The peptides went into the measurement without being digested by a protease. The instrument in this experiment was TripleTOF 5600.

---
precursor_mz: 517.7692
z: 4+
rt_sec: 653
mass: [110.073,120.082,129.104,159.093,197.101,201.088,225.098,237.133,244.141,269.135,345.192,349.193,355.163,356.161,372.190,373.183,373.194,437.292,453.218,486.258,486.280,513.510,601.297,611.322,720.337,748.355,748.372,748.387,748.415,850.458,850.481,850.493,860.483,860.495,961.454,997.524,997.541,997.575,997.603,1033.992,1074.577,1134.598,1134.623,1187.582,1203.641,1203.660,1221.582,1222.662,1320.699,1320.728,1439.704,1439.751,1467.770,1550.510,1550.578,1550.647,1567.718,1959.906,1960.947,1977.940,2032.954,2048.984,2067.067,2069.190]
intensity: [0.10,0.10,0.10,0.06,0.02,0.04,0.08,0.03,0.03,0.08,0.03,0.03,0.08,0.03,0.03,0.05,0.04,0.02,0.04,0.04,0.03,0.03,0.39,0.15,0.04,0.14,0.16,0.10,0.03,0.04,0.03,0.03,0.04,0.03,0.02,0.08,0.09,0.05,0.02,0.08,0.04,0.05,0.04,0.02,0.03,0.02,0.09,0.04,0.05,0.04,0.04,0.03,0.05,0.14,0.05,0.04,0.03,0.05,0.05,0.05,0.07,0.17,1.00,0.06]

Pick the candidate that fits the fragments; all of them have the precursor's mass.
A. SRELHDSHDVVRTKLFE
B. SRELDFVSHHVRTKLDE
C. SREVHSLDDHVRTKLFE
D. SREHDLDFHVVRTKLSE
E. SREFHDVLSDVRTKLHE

B

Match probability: 99%
Ion assignments:
imm(H)	110.073
imm(F)	120.082
b2	244.141
a3	345.192
b3-NH3	356.161
b3	373.183
y4-H2O	486.258
parent-NH3++++	513.510
b5	601.297
y10++	611.322
b6	748.355
y7	860.483
y8	997.541
y9	1134.598
y11	1320.699
y12	1467.770